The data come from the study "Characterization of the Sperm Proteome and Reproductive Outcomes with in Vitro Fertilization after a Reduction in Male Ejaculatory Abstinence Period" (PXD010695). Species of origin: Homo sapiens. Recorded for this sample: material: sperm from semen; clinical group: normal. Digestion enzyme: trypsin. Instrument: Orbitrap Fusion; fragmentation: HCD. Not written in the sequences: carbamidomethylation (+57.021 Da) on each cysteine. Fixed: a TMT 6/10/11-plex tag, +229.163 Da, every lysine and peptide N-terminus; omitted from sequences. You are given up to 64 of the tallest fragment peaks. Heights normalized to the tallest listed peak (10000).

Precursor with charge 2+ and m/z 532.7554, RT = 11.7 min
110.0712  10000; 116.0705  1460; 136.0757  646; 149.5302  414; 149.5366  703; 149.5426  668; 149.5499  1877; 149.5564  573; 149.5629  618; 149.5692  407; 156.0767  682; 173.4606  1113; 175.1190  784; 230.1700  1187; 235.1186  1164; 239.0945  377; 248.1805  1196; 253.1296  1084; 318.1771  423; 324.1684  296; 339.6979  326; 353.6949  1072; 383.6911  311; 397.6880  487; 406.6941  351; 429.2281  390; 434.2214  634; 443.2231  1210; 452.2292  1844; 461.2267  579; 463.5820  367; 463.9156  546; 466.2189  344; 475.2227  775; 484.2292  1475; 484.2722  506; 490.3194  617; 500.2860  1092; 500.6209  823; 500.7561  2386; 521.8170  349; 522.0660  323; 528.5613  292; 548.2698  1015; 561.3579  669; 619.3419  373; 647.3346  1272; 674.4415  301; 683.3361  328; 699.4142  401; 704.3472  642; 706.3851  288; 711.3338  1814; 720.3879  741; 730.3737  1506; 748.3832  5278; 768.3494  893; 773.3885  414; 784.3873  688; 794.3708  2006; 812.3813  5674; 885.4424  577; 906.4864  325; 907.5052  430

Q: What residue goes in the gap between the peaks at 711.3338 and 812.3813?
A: The residue mass of threonine (T) is 101.0477, which matches the gap of 101.0475.

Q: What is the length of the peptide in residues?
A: Residues: 7.

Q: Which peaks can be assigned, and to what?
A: imm. H = 110.07 | y1+ = 116.07 | imm. Y = 136.08 | tag ion = 230.17 | y2-H2O+ = 235.12 | y2+ = 253.13 | b6-H2O++ = 466.22 | b6++ = 475.22 | b3-CH4SO+ = 484.27 | precursor-CH4SO++ = 500.76 | b3+ = 548.27 | b4-CH4SO+ = 647.33 | a4+ = 683.34 | b4+ = 711.33 | b5-CH4SO+ = 748.38 | a5+ = 784.39 | b5-H2O+ = 794.37 | b5+ = 812.38 | b6-CH4SO+ = 885.44

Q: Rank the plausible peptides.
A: M(ox)GNYTHP
P(correct): 98%

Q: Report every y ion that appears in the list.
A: y1 and y2.

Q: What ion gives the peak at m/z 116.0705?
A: The signal at m/z 116.0705 corresponds to y1+, namely the last residue (P), charge 1+.

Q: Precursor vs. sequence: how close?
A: The calculated value is m/z 532.7553, and the resulting error is +0.3 ppm.

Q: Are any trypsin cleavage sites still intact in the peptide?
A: No.